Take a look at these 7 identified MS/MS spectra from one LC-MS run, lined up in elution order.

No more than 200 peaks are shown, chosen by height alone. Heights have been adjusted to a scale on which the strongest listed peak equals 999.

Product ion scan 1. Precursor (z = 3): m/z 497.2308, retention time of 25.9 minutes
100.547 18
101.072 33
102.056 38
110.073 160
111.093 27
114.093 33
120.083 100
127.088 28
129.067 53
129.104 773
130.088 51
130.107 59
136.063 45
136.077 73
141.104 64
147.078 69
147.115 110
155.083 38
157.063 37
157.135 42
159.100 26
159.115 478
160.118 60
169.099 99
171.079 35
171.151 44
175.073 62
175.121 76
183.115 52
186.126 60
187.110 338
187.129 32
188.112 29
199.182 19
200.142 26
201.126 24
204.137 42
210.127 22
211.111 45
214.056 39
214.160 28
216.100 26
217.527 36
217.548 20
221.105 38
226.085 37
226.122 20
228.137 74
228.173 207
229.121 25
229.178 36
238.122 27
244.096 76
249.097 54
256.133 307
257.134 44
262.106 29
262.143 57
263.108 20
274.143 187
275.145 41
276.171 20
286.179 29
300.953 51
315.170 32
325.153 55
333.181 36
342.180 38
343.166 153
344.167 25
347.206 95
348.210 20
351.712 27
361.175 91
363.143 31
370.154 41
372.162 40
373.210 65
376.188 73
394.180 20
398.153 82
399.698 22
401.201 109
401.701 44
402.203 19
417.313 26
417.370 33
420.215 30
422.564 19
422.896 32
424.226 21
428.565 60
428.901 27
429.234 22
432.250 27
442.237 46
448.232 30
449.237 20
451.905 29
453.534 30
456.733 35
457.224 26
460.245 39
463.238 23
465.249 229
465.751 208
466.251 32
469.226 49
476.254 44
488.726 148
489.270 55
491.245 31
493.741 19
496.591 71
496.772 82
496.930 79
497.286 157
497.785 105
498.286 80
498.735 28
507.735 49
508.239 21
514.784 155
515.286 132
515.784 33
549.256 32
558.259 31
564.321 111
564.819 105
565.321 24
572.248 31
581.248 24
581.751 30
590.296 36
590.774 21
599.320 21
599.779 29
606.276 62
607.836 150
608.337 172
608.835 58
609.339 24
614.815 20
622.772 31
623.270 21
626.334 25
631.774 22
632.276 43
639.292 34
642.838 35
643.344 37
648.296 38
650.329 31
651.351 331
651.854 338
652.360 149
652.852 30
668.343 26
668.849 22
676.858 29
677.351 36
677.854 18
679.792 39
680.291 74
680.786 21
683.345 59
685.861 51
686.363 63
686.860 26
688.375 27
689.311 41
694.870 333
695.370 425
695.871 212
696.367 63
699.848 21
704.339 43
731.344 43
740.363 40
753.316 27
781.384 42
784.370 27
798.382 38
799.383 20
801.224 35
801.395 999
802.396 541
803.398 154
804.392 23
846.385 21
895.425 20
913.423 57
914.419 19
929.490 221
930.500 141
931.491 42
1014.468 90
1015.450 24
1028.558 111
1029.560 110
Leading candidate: INTM[Oxidation]TDDGHLNDK
Certainty: 0.90
Next best: none
Identified fragments: 147.115 y1 +K; 262.143 y2 +D; 376.188 y3 +N; 489.270 y4 +L; 626.334 y5 +H; 683.345 y6 +G; 342.180 y6 2+; 798.382 y7 +D; 399.698 y7 2+; 913.423 y8 +D; 1014.468 y9 +T; 507.735 y9 2+; 581.248 y10 2+ +M[Oxidation]; 631.774 y11 2+ +T; 228.137 b2 +IN; 129.104 y1-H2O; 130.088 y1-NH3; 333.181 y6-H2O 2+; 549.256 y10-CH4SO 2+; 572.248 y10-H2O 2+; 599.779 y11-CH4SO 2+; 622.772 y11-H2O 2+; 679.792 y12-H2O 2+; 680.291 y12-NH3 2+; 210.127 b2-H2O; 211.111 b2-NH3; 200.142 a2; 110.073 imm H; 130.107 y1-H2O isotope; 508.239 y9 2+ isotope; 581.751 y10 2+ isotope; 623.270 y11-H2O 2+ isotope; 799.383 y7 isotope; 914.419 y8 isotope
Another precursor seems to contribute: VSSSVVKPNNEATR (3+), giving 175.121 y1; 187.110 b2; 274.143 b3; 276.171 y2; 347.206 y3; 361.175 b4; 460.245 b5; 476.254 y4; 590.296 y5; 704.339 y6; 801.395 y7; 929.490 y8; 1028.558 y9

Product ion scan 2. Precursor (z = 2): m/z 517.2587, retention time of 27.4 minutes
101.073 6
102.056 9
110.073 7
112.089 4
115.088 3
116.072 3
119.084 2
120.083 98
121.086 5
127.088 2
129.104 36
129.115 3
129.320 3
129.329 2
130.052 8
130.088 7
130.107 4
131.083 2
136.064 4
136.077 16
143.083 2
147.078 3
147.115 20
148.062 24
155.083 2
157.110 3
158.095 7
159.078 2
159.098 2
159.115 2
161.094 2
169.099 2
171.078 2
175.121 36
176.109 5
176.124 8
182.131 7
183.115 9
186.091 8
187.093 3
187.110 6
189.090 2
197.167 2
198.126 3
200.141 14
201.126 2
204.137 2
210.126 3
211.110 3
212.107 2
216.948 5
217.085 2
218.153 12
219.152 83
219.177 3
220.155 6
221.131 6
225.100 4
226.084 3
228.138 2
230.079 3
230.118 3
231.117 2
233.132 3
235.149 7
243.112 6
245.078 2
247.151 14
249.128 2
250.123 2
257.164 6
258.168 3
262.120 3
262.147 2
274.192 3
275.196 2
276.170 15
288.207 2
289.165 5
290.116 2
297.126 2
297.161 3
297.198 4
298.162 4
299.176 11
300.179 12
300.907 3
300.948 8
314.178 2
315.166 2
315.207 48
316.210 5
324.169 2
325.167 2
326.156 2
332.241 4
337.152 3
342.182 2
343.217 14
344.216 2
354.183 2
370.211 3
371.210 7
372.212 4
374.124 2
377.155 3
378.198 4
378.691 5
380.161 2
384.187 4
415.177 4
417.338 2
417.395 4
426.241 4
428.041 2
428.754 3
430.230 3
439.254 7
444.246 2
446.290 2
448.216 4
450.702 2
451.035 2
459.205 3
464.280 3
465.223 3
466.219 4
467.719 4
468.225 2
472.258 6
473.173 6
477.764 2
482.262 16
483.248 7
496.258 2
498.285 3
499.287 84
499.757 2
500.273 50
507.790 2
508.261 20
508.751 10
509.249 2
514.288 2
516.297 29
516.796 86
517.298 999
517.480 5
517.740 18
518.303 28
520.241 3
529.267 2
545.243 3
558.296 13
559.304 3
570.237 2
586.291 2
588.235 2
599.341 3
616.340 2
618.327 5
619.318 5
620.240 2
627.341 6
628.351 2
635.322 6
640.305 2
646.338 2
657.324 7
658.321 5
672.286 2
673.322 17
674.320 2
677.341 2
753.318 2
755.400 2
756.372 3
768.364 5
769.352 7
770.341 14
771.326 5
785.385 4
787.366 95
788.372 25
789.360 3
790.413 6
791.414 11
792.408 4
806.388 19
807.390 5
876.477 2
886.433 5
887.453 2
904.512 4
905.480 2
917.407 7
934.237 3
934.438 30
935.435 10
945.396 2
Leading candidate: VFNDNEPAK
Certainty: 0.99
Next best: none
Identified fragments: 147.115 y1 +K; 218.153 y2 +A; 315.207 y3 +P; 558.296 y5 +NE; 673.322 y6 +D; 787.366 y7 +N; 934.438 y8 +F; 467.719 y8 2+; 129.104 y1-H2O; 130.088 y1-NH3; 200.141 y2-H2O; 201.126 y2-NH3; 297.198 y3-H2O; 426.241 y4-H2O; 769.352 y7-H2O; 770.341 y7-NH3; 917.407 y8-NH3; 459.205 y8-NH3 2+; 219.152 a2; 102.056 imm E; 120.083 imm F; 121.086 imm F isotope; 220.155 a2 isotope; 316.210 y3 isotope; 468.225 y8 2+ isotope; 559.304 y5 isotope; 674.320 y6 isotope; 935.435 y8 isotope
Another precursor seems to contribute: QVGNYEPAR (2+), giving 175.121 y1; 228.138 b2; 472.258 y4; 635.322 y5; 788.372 b7; 806.388 y7

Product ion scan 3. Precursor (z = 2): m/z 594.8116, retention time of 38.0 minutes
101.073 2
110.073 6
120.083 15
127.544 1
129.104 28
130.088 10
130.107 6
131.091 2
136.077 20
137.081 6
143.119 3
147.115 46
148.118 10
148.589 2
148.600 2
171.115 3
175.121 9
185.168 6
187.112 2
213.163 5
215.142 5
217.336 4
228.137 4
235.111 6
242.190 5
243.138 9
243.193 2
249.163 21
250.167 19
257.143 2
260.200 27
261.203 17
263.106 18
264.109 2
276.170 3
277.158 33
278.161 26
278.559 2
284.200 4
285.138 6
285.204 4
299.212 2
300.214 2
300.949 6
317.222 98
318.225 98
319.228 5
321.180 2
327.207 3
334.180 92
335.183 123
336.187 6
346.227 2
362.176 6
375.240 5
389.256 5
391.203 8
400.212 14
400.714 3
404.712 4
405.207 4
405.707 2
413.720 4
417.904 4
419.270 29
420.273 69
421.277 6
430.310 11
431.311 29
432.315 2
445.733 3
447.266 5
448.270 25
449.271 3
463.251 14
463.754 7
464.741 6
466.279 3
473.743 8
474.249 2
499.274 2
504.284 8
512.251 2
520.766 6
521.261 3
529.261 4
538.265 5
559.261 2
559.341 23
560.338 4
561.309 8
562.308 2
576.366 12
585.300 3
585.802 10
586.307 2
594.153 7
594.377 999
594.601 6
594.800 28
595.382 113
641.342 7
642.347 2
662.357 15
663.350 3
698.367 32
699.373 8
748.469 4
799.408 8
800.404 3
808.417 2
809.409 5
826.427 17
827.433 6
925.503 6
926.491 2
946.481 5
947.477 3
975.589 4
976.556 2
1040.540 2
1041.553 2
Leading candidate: IEFHTGDTLR
Certainty: 0.90
Next best: none
Identified fragments: 175.121 y1 +R; 389.256 y3 +TL; 504.284 y4 +D; 561.309 y5 +G; 662.357 y6 +T; 799.408 y7 +H; 400.212 y7 2+; 946.481 y8 +F; 473.743 y8 2+; 538.265 y9 2+ +E; 243.138 b2 +IE; 391.203 y7-H2O 2+; 464.741 y8-H2O 2+; 529.261 y9-H2O 2+; 215.142 a2; 585.802 parent-H2O 2+; 110.073 imm H; 120.083 imm F; 400.714 y7 2+ isotope; 474.249 y8 2+ isotope; 562.308 y5 isotope; 586.307 parent-H2O 2+ isotope; 800.404 y7 isotope; 947.477 y8 isotope

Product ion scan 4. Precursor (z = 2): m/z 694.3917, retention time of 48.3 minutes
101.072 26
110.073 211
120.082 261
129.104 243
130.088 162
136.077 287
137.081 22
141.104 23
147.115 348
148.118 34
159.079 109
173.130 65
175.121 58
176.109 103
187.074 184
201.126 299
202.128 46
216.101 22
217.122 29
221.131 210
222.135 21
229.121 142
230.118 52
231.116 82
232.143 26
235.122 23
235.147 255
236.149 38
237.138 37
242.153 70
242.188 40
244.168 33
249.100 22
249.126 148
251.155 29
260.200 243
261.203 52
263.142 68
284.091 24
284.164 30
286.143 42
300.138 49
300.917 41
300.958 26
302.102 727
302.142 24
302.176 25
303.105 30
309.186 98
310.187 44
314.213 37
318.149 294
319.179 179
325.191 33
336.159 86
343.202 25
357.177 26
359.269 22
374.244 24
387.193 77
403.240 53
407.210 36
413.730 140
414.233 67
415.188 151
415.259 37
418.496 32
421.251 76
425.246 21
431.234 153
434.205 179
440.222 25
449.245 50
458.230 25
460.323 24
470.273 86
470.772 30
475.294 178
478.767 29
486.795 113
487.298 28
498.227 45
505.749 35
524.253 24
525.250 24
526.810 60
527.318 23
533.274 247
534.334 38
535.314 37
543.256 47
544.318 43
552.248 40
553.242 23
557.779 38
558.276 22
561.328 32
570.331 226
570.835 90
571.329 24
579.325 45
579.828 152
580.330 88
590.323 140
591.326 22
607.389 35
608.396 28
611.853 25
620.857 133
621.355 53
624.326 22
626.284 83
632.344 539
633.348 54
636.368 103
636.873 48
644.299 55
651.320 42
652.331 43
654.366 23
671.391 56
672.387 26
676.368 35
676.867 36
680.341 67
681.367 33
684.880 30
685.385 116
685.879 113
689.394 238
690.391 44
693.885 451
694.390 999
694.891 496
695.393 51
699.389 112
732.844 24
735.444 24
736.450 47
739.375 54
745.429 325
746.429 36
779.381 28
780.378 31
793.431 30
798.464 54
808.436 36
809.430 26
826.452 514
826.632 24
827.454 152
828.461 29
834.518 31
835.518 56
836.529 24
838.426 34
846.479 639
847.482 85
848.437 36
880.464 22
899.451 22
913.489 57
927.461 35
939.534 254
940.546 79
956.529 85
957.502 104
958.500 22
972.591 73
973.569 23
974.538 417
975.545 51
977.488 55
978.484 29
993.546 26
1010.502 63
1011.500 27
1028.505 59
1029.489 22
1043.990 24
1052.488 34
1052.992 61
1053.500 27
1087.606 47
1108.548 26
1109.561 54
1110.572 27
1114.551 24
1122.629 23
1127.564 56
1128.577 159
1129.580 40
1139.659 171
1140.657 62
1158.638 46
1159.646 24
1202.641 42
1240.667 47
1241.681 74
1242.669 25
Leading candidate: FTSLLHVDTNLK
Certainty: 0.99
Next best: none
Identified fragments: 147.115 y1 +K; 260.200 y2 +L; 374.244 y3 +N; 475.294 y4 +T; 590.323 y5 +D; 689.394 y6 +V; 826.452 y7 +H; 413.730 y7 2+; 939.534 y8 +L; 470.273 y8 2+; 526.810 y9 2+ +L; 1139.659 y10 +S; 570.331 y10 2+; 620.857 y11 2+ +T; 249.126 b2 +FT; 336.159 b3 +S; 449.245 b4 +L; 699.389 b6 +LH; 798.464 b7 +V; 913.489 b8 +D; 1128.577 b10 +TN; 1241.681 b11 +L; 129.104 y1-H2O; 130.088 y1-NH3; 242.188 y2-H2O; 808.436 y7-H2O; 1122.629 y10-NH3; 561.328 y10-H2O 2+; 611.853 y11-H2O 2+; 231.116 b2-H2O; 318.149 b3-H2O; 431.234 b4-H2O; 544.318 b5-H2O; 221.131 a2; 421.251 a4; 671.391 a6; 685.385 parent-H2O 2+; 694.390 parent 2+; 284.164 TSL-H2O internal; 302.176 TSL internal; 314.213 SLL internal; 415.259 TSLL internal; 110.073 imm H; 120.082 imm F; 148.118 y1 isotope; 222.135 a2 isotope; 261.203 y2 isotope; 414.233 y7 2+ isotope; 470.772 y8 2+ isotope; 570.835 y10 2+ isotope; 591.326 y5 isotope; 621.355 y11 2+ isotope; 690.391 y6 isotope; 694.891 parent 2+ isotope; 695.393 parent 2+ 2nd isotope; 827.454 y7 isotope; 828.461 y7 2nd isotope; 940.546 y8 isotope; 1129.580 b10 isotope; 1140.657 y10 isotope
Another precursor seems to contribute: DADLQTIVVDSGR (2+), giving 175.121 y1; 187.074 b2; 232.143 y2; 302.102 b3; 319.179 y3; 415.188 b4; 434.205 y4; 533.274 y5; 632.344 y6; 644.299 b6; 745.429 y7; 846.479 y8; 974.538 y9

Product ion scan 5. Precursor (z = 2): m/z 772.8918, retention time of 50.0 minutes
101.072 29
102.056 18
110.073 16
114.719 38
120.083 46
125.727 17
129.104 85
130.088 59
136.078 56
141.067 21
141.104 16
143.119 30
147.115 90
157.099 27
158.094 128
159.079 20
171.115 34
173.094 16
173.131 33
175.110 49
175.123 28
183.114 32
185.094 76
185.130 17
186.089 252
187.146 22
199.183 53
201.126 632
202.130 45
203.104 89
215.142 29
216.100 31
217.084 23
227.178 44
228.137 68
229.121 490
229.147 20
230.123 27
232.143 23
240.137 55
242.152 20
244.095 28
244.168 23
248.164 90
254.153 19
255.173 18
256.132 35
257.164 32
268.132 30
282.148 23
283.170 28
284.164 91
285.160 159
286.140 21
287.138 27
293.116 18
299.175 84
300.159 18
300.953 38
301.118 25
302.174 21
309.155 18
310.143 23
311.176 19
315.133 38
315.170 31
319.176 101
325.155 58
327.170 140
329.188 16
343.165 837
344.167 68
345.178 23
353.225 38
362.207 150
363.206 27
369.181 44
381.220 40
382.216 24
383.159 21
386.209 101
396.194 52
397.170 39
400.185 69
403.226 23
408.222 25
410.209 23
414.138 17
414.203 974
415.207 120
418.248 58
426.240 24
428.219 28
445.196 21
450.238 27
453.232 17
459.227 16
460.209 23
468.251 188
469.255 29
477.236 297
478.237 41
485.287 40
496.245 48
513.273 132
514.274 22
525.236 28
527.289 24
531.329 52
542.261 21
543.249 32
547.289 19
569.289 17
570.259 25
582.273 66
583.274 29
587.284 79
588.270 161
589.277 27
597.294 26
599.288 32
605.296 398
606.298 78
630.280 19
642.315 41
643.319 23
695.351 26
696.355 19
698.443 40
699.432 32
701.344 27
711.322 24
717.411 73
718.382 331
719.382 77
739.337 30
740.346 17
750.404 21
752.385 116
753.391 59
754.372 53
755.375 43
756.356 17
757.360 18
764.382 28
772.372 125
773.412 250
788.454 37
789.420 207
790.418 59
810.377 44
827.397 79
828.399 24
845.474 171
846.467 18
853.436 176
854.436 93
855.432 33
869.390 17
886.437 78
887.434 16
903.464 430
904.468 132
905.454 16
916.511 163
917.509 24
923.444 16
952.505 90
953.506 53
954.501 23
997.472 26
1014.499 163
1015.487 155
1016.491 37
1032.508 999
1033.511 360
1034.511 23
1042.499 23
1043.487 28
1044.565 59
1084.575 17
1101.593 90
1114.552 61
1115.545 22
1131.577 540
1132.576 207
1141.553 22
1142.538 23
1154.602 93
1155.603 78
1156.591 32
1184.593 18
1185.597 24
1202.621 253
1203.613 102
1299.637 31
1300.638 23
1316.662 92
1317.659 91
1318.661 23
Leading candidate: DLNAVENAIQDNTK
Certainty: 0.99
Next best: none
Identified fragments: 147.115 y1 +K; 248.164 y2 +T; 362.207 y3 +N; 477.236 y4 +D; 605.296 y5 +Q; 718.382 y6 +I; 789.420 y7 +A; 903.464 y8 +N; 1032.508 y9 +E; 1131.577 y10 +V; 1202.621 y11 +A; 1316.662 y12 +N; 229.121 b2 +DL; 343.165 b3 +N; 414.203 b4 +A; 513.273 b5 +V; 642.315 b6 +E; 756.356 b7 +N; 827.397 b8 +A; 129.104 y1-H2O; 130.088 y1-NH3; 345.178 y3-NH3; 459.227 y4-H2O; 460.209 y4-NH3; 587.284 y5-H2O; 588.270 y5-NH3; 386.209 y7-H2O 2+; 886.437 y8-NH3; 1014.499 y9-H2O; 1015.487 y9-NH3; 1114.552 y10-NH3; 1185.597 y11-NH3; 1299.637 y12-NH3; 325.155 b3-H2O; 396.194 b4-H2O; 496.245 b5-NH3; 739.337 b7-NH3; 810.377 b8-NH3; 201.126 a2; 315.170 a3; 764.382 parent-NH3 2+; 143.119 AV-CO internal; 158.094 NA-CO internal; 171.115 AV internal; 185.130 AI internal; 186.089 NA internal; 216.100 NT internal; 228.137 LN internal; 242.152 IQ internal; 244.095 EN internal; 282.148 AVE-H2O internal; 285.160 NAV internal; 299.175 LNA internal; 300.159 AVE internal; 315.133 ENA internal; 428.219 ENAI internal; 101.072 imm Q; 102.056 imm E; 202.130 a2 isotope; 230.123 b2 isotope; 344.167 b3 isotope; 415.207 b4 isotope; 478.237 y4 isotope; 514.274 b5 isotope; 589.277 y5-NH3 isotope; 606.298 y5 isotope; 643.319 b6 isotope; 719.382 y6 isotope; 740.346 b7-NH3 isotope; 790.418 y7 isotope; 828.399 b8 isotope; 887.434 y8-NH3 isotope; 904.468 y8 isotope; 1016.491 y9-NH3 isotope; 1033.511 y9 isotope; 1034.511 y9 2nd isotope; 1132.576 y10 isotope; 1300.638 y12-NH3 isotope; 1317.659 y12 isotope; 1318.661 y12 2nd isotope
Another precursor seems to contribute: VEDTGQAGAWLVSGR (2+), giving 175.123 y1; 232.143 y2; 319.176 y3; 418.248 y4; 445.196 b4; 531.329 y5; 630.280 b6; 717.411 y6; 788.454 y7; 845.474 y8; 916.511 y9; 1044.565 y10; 1101.593 y11

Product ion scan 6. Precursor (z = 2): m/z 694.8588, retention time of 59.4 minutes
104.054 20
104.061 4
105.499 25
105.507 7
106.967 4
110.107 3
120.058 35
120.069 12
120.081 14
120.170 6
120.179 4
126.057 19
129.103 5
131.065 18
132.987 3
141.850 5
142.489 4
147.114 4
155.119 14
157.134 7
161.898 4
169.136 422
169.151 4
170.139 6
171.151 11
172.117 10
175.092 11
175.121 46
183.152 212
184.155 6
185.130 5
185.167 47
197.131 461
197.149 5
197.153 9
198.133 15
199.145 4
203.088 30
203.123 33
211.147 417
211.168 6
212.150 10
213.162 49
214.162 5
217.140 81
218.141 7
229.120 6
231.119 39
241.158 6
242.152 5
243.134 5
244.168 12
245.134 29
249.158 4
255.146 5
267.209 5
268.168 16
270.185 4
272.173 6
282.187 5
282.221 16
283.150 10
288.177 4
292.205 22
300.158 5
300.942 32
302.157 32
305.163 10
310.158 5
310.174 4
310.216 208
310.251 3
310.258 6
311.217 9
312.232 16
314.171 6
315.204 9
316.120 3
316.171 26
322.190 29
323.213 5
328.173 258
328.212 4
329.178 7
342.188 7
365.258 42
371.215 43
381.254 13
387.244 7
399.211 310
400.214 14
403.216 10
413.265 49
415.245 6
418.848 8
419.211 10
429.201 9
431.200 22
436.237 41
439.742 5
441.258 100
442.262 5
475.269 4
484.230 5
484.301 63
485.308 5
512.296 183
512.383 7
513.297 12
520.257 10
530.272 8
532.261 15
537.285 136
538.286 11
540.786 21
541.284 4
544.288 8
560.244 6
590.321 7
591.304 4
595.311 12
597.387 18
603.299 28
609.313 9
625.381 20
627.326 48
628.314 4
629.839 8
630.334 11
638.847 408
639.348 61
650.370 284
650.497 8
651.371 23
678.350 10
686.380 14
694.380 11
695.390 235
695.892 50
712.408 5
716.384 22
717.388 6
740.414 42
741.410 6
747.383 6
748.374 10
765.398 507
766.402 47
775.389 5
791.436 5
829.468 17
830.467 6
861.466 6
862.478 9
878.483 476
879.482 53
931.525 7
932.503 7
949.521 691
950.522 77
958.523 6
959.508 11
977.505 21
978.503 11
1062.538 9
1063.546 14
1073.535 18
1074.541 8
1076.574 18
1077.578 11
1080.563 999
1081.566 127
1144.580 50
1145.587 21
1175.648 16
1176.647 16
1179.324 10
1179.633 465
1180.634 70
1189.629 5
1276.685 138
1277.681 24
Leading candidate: MIADELLAEMPR
Certainty: 0.90
Next best: none
Identified fragments: 175.121 y1 +R; 272.173 y2 +P; 403.216 y3 +M; 532.261 y4 +E; 603.299 y5 +A; 716.384 y6 +L; 829.468 y7 +L; 1073.535 y9 +DE; 1144.580 y10 +A; 245.134 b2 +MI; 316.171 b3 +A; 431.200 b4 +D; 560.244 b5 +E; 255.146 y2-NH3; 217.140 a2; 288.177 a3; 104.054 imm M; 218.141 a2 isotope; 717.388 y6 isotope; 830.467 y7 isotope; 1074.541 y9 isotope; 1145.587 y10 isotope
Another precursor seems to contribute: IPVMAIDITNFR (2+), giving 211.147 b2; 310.216 b3; 322.190 y2; 436.237 y3; 441.258 b4; 512.296 b5; 537.285 y4; 625.381 b6; 650.370 y5; 740.414 b7; 765.398 y6; 878.483 y7; 949.521 y8; 1080.563 y9; 1179.633 y10; 1276.685 y11

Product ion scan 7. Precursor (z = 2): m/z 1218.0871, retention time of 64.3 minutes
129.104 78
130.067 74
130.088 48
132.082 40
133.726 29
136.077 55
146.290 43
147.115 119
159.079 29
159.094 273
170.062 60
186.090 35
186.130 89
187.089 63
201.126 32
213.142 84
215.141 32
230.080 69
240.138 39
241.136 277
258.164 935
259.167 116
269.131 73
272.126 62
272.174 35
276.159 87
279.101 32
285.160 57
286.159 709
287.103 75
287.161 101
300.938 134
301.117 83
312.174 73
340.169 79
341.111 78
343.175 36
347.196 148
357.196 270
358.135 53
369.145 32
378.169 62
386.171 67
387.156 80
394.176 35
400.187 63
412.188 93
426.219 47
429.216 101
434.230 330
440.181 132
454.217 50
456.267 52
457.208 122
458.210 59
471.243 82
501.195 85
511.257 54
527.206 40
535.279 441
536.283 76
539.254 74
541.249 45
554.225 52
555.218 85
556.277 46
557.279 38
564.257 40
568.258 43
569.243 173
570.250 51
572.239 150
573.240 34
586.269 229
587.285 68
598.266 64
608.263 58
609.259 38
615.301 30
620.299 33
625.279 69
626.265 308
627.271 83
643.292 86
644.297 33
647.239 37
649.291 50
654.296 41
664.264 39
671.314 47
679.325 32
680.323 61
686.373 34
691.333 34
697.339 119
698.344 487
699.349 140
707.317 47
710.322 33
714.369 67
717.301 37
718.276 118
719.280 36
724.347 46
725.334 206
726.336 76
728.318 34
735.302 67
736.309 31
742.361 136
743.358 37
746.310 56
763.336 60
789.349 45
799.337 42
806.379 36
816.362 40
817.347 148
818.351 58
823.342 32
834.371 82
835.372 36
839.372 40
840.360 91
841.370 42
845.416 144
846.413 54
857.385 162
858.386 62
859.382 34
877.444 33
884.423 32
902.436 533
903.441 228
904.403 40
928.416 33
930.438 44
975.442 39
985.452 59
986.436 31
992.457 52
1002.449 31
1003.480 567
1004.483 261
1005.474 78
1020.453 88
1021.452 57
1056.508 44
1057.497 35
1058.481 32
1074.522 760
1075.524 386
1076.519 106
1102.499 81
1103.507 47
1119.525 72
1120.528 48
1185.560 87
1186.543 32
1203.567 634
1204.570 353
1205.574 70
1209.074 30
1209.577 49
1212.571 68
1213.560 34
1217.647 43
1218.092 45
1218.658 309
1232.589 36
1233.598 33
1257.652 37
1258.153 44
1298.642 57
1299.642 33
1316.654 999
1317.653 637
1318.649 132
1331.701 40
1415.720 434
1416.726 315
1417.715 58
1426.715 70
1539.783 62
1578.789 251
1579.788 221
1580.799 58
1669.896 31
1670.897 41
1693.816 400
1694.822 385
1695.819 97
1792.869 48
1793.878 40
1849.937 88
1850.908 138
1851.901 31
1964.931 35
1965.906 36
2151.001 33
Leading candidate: WVANDGVDYVLEATGFYTSAEK
Certainty: 0.99
Next best: none
Identified fragments: 147.115 y1 +K; 276.159 y2 +E; 347.196 y3 +A; 434.230 y4 +S; 535.279 y5 +T; 698.344 y6 +Y; 845.416 y7 +F; 902.436 y8 +G; 1003.480 y9 +T; 1074.522 y10 +A; 1203.567 y11 +E; 1316.654 y12 +L; 1415.720 y13 +V; 1578.789 y14 +Y; 1693.816 y15 +D; 1964.931 y18 +DGV; 286.159 b2 +WV; 357.196 b3 +A; 471.243 b4 +N; 586.269 b5 +D; 643.292 b6 +G; 742.361 b7 +V; 857.385 b8 +D; 1020.453 b9 +Y; 1119.525 b10 +V; 129.104 y1-H2O; 130.088 y1-NH3; 884.423 y8-H2O; 1056.508 y10-H2O; 1057.497 y10-NH3; 1185.560 y11-H2O; 1186.543 y11-NH3; 1298.642 y12-H2O; 454.217 b4-NH3; 568.258 b5-H2O; 569.243 b5-NH3; 625.279 b6-H2O; 626.265 b6-NH3; 724.347 b7-H2O; 725.334 b7-NH3; 839.372 b8-H2O; 840.360 b8-NH3; 1002.449 b9-H2O; 1102.499 b10-NH3; 258.164 a2; 714.369 a7; 992.457 a9; 1209.074 parent-H2O 2+; 1209.577 parent-NH3 2+; 1218.092 parent 2+; 159.079 TG internal; 186.090 AN internal; 230.080 ND internal; 272.126 DGV internal; 279.101 DY internal; 285.160 VAN internal; 287.103 NDG internal; 301.117 AND internal; 378.169 VDY internal; 386.171 NDGV internal; 387.156 DGVD internal; 400.187 VAND internal; 136.077 imm Y; 159.094 imm W; 259.167 a2 isotope; 287.161 b2 isotope; 536.283 y5 isotope; 570.250 b5-NH3 isotope; 627.271 b6-NH3 isotope; 644.297 b6 isotope; 699.349 y6 isotope; 726.336 b7-NH3 isotope; 743.358 b7 isotope; 841.370 b8-NH3 isotope; 846.413 y7 isotope; 858.386 b8 isotope; 859.382 b8 2nd isotope; 903.441 y8 isotope; 1004.483 y9 isotope; 1021.452 b9 isotope; 1075.524 y10 isotope; 1076.519 y10 2nd isotope; 1103.507 b10-NH3 isotope; 1120.528 b10 isotope; 1204.570 y11 isotope; 1205.574 y11 2nd isotope; 1299.642 y12-H2O isotope; 1317.653 y12 isotope; 1318.649 y12 2nd isotope; 1416.726 y13 isotope; 1579.788 y14 isotope; 1580.799 y14 2nd isotope; 1694.822 y15 isotope; 1695.819 y15 2nd isotope

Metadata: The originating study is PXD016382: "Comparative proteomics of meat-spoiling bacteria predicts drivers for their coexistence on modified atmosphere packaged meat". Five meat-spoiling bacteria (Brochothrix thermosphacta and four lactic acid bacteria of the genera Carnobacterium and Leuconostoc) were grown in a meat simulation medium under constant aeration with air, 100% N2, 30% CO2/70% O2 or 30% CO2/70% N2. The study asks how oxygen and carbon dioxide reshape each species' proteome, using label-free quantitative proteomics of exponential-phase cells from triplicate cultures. Cells lysed in 8 M urea by bead beating, reduced (DTT), alkylated (chloroacetamide), trypsin digested, desalted; nanoLC C18 50 min gradient on Q Exactive HF-X, DDA, HCD, positive mode, label-free quantification. Recorded for this sample: material: bacterial cells; medium: meat simulation medium; time: exponential growth phase. The protease used was trypsin. Measured on Q Exactive HF-X (HCD).